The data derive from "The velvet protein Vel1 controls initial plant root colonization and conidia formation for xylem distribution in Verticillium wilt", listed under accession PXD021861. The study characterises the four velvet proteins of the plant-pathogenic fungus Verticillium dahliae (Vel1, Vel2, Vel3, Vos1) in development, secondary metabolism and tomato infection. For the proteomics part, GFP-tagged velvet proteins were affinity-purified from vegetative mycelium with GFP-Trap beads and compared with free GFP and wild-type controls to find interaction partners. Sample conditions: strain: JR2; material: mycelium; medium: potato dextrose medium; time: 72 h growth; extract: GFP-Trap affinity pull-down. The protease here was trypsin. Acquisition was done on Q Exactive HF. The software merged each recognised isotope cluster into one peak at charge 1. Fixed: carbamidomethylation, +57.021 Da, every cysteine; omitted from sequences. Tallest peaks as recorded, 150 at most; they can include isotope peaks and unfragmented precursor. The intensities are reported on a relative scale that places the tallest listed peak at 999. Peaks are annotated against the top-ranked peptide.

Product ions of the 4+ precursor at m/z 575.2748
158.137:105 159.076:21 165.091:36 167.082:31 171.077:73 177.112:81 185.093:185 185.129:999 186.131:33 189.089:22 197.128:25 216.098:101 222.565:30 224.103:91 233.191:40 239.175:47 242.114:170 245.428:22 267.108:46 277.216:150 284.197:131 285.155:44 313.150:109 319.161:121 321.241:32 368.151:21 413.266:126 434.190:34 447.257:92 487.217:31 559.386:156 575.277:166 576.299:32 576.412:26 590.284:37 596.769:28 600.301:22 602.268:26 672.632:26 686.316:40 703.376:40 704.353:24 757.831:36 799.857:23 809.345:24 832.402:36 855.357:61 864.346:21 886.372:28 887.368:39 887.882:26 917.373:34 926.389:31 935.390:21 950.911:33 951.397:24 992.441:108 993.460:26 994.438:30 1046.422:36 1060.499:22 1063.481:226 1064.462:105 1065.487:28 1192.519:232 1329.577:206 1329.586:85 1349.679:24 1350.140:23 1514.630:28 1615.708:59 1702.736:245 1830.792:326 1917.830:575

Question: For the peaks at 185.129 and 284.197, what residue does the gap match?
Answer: A difference of 99.068 is observed; it matches valine (V), residue mass 99.068.

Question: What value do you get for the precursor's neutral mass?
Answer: Applying (m/z − 1.00728) × 4 yields 2297.070 Da.

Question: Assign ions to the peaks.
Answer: 319.161 (y3), 434.190 (y4), 590.284 (y5), 703.376 (y6), 832.402 (y7), 992.441 (y8), 1063.481 (y9), 1192.519 (y10), 596.769 (y10^2+), 1329.586 (y11), 757.831 (y13^2+), 1615.708 (y14), 1702.736 (y15), 1830.792 (y17), 1917.830 (y18), 185.129 (b2), 284.197 (b3), 799.857 (y14-NH3^2+), 950.911 (y18-NH3^2+), 575.277 (precursor^4+), 159.076 (internal-AS), 167.082 (internal-PS-H2O), 171.077 (internal-ST-H2O), 185.093 (internal-PS), 189.089 (internal-ST), 197.128 (internal-VP), 216.098 (internal-SGA), 224.103 (internal-PSG-H2O), 242.114 (internal-PSG), 267.108 (internal-HE), 313.150 (internal-PSGA), 186.131 (b2 isotope)

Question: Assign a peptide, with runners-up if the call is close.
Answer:
* AIVPSGASTGQHEACELRDGDK (99%)